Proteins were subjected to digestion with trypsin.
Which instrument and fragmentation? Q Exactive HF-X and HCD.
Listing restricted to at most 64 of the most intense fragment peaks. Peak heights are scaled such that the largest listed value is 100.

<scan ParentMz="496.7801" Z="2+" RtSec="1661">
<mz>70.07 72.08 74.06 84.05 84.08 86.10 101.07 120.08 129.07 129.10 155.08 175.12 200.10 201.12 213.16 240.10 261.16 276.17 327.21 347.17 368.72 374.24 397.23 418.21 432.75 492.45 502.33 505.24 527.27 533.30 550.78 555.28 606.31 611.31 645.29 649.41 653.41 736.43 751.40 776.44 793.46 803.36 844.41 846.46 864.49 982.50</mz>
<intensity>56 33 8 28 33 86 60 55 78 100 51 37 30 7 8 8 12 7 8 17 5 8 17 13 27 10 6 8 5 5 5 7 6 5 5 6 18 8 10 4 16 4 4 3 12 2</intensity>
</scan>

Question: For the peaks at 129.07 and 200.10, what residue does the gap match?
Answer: Spacing 71.03 -> alanine (A), residue mass 71.04.

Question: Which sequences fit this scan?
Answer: GAAGSFKLNK
Confidence: high, 99%

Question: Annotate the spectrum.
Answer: 84.08 = imm. K-NH3 | 86.10 = imm. L/I | 101.07 = a2 | 120.08 = imm. F | 129.07 = b2 | 129.10 = y1-H2O | 200.10 = b3 | 261.16 = y2 | 276.17 = int. FK | 368.72 = y6 2+ | 374.24 = y3 | 397.23 = y7 2+ | 432.75 = y8 2+ | 502.33 = y4 | 649.41 = y5 | 736.43 = y6 | 776.44 = y7-NH3 | 793.46 = y7 | 846.46 = b9 | 864.49 = y8

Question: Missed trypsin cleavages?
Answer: 1 skipped, after K7.

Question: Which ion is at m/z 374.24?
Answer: m/z 374.24 is y3: the last 3 residues (LNK), charge 1+.